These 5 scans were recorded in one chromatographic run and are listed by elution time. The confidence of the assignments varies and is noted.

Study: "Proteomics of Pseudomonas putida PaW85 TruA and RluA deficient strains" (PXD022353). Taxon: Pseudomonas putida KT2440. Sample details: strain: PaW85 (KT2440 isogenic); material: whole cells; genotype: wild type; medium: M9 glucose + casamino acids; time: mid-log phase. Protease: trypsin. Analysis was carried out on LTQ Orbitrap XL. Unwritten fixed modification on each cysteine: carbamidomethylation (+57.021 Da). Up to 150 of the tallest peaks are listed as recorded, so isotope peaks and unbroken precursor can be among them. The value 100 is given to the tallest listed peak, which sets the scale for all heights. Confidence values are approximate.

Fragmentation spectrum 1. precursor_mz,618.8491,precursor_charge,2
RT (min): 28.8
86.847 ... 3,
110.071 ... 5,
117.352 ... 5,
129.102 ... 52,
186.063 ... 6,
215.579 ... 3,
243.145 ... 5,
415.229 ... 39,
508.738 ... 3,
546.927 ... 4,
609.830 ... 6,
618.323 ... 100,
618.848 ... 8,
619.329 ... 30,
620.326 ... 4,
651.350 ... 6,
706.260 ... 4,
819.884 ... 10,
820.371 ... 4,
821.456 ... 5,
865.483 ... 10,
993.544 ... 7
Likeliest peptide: GGKQTIVHPGNK at M+1
Match probability: 90%
Matched intensity: 42%
Organism: Pseudomonas putida
Residues whose order the peaks leave open: G1-K3, T5-I6, V7-H8, P9-K12
Peak labels:
m/z 110.071: imm H
m/z 129.102: y1-18
m/z 243.145: b3
m/z 415.229: y4
m/z 609.830: p-17^2+
m/z 651.350: y6
m/z 821.456: b8
m/z 865.483: y8
m/z 993.544: y9

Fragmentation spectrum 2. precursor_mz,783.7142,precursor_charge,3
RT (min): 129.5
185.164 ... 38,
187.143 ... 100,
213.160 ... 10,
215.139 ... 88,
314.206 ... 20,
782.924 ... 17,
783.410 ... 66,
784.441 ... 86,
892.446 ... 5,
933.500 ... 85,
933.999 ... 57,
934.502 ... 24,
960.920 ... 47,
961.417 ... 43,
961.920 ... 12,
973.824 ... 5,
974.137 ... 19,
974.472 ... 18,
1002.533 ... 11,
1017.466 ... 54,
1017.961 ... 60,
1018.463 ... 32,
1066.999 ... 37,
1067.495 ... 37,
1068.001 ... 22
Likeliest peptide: TLVLCCNAYHNDLNRELGGK at M+2
Match probability: 60%
Peak labels:
m/z 185.164: int LV-28
m/z 187.143: a2
m/z 213.160: int LV
m/z 215.139: b2
m/z 314.206: b3
m/z 960.920: y16^2+
m/z 961.417: y16^2+ isotope
m/z 961.920: y16^2+ 2nd isotope
m/z 1017.466: y17^2+
m/z 1017.961: y17^2+ isotope
m/z 1018.463: y17^2+ 2nd isotope
m/z 1066.999: y18^2+
m/z 1067.495: y18^2+ isotope
m/z 1068.001: y18^2+ 2nd isotope

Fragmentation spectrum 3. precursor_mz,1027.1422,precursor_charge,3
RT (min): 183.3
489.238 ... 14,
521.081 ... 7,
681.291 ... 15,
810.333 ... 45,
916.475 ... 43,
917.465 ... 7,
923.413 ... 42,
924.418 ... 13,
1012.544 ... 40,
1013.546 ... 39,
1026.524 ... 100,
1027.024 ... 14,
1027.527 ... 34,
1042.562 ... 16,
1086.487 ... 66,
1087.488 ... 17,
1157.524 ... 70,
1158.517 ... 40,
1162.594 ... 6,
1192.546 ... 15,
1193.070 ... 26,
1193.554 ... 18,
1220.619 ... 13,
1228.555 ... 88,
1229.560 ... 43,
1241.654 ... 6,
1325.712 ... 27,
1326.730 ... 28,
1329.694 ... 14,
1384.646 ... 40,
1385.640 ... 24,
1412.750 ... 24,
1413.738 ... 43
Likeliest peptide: LQTFTTHSACSVTQMGVAAYLENGGYDR at M+2
Match probability: 85%
Matched intensity: 50%
Organism: Pseudomonas putida
Residues whose order the peaks leave open: L1-T6, H7-M15, G16-V17, N23-R28
Peak labels:
m/z 681.291: y6
m/z 810.333: y7
m/z 923.413: y8
m/z 924.418: y8 isotope
m/z 1086.487: y9
m/z 1087.488: y9 isotope
m/z 1157.524: y10
m/z 1158.517: y10 isotope
m/z 1193.554: y22^2+
m/z 1228.555: y11
m/z 1229.560: y11 isotope
m/z 1384.646: y13
m/z 1385.640: y13 isotope

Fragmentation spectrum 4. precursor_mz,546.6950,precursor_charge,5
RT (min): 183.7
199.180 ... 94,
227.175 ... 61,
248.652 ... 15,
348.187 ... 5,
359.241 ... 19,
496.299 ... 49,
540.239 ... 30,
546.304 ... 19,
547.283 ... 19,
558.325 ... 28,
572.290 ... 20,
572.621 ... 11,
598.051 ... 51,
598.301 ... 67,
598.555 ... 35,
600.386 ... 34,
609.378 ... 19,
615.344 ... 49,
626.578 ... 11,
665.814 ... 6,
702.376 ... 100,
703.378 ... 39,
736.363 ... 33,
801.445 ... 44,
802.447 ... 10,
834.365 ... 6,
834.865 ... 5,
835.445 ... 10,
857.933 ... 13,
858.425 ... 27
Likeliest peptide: LLLPLEHPTPAAEHDADDALLHALR at M+1
Match probability: 60%
Peak labels:
m/z 199.180: a2
m/z 227.175: b2
m/z 248.652: y4^2+
m/z 359.241: y3
m/z 496.299: y4
m/z 572.290: y16^3+
m/z 572.621: y16^3+ isotope
m/z 609.378: y5
m/z 857.933: y16^2+

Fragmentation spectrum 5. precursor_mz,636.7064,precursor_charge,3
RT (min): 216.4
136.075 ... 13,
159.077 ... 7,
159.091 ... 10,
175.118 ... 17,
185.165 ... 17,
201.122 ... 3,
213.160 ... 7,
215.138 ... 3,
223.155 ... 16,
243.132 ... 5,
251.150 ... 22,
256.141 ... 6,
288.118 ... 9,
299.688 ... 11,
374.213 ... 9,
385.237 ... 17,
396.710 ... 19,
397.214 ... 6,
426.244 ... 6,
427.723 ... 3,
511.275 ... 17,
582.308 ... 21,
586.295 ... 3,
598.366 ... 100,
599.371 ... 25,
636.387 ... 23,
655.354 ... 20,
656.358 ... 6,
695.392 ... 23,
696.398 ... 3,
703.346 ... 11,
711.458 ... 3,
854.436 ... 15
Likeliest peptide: LVLDNLSLEQALPVINR at M+1
Match probability: 80%
Peak labels:
m/z 175.118: y1
m/z 185.165: a2
m/z 213.160: b2
m/z 299.688: y5^2+
m/z 598.366: y5
m/z 599.371: y5 isotope
m/z 711.458: y6